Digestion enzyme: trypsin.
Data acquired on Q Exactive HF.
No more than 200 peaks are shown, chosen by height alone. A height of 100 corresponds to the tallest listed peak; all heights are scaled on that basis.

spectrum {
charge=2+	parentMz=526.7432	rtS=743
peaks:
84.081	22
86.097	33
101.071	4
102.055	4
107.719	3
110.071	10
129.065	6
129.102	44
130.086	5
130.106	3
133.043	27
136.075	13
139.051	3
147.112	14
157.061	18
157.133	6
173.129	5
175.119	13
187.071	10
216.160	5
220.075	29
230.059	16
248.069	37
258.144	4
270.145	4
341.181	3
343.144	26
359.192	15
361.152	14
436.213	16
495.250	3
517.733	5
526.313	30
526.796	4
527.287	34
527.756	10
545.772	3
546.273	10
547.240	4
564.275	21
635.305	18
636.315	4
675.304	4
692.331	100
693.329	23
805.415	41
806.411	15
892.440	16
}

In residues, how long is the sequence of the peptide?
It has 10 residues.

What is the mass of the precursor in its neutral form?
Applying (m/z − 1.00728) × 2 yields 1051.472 Da.

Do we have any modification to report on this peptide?
Modified: yes (carbamidomethylation on C1).

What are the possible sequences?
C[Carbamidomethyl]SLGAQSSSR [99%]

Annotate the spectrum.
175.119 y1
436.213 y4
564.275 y5
635.305 y6
692.331 y7
805.415 y8
892.440 y9
248.069 b2
361.152 b3
547.240 y5-NH3
675.304 y7-NH3
230.059 b2-H2O
343.144 b3-H2O
133.043 a1
220.075 a2
517.733 precursor-H2O²⁺
129.065 internal GA
258.144 internal SLG
86.097 Imm-L/I
101.071 Imm-Q
693.329 y7+i
806.411 y8+i

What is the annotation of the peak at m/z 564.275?
The identity of the m/z 564.275 peak is y5: the last 5 residues (QSSSR), charge 1+.